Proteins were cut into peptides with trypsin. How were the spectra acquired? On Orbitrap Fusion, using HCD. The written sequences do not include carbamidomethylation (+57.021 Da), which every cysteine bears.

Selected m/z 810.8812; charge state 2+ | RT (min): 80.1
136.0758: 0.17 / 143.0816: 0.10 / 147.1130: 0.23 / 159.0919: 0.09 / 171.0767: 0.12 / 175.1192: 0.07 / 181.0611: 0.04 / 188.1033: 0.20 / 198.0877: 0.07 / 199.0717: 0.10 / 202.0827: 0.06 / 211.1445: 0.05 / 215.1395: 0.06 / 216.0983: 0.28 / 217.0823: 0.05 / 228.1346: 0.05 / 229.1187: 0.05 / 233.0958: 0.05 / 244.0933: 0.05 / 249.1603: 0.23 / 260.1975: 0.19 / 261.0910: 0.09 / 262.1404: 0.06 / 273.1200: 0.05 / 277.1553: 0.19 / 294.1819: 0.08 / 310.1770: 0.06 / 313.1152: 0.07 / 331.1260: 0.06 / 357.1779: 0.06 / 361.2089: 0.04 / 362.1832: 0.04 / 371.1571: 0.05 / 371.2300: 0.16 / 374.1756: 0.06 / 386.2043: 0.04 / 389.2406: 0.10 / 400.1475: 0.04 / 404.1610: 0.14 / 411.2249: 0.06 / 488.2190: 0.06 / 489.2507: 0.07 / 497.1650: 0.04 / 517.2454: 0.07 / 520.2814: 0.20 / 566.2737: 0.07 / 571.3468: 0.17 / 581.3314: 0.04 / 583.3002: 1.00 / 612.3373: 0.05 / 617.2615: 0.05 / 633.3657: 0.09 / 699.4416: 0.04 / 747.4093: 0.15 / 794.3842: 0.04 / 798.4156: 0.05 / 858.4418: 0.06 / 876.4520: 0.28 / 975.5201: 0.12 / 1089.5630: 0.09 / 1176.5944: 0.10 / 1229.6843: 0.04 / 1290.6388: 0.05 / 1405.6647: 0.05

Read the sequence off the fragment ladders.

With a charge of 2+, the precursor at m/z 810.8812 amounts to 1619.748 Da as a neutral molecule.

Here is the y series, read from the C-terminus and starting from water plus a proton (19.018):
y1 147.1130: +128.0952 = K
y2 260.1975: +113.0845 = L/I
y3 389.2406: +129.0431 = E
y4 520.2814: +131.0408 = M
y5 633.3657: +113.0843 = L/I
y6 747.4093: +114.0436 = N
y7 876.4520: +129.0427 = E
y8 975.5201: +99.0681 = V
y9 1089.5630: +114.0429 = N
y10 1176.5944: +87.0314 = S
y11 1290.6388: +114.0444 = N
y12 1405.6647: +115.0259 = D
Subtract the last y ion from the whole peptide (MH+): 215.09 = tentatively N + T, or Q + S, order unknown

Stepping through the b ions from the N-terminus, beginning from a proton (1.007):
b2 216.0983: +215.0910 = tentatively N + T, or Q + S, order unknown
b3 331.1260: +115.0277 = D

Putting the steps together: [215.0910]DNSNVENLMELK. This is not a full sequence. L is written for L/I.

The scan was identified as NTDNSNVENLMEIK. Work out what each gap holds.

- NT: calculated 215.091, observed 215.0910
Its calculated mass is 1619.746 Da, and the precursor gives 1619.748.

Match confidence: near certain
What each peak is:
147.1130 → y1
260.1975 → y2
389.2406 → y3
520.2814 → y4
633.3657 → y5
747.4093 → y6
876.4520 → y7
975.5201 → y8
1089.5630 → y9
1176.5944 → y10
1290.6388 → y11
1405.6647 → y12
216.0983 → b2
331.1260 → b3
371.2300 → y3-18
858.4418 → y7-18
198.0877 → b2-18
199.0717 → b2-17
313.1152 → b3-18
188.1033 → a2
357.1779 → int ENL
374.1756 → int LME
488.2190 → int ENLM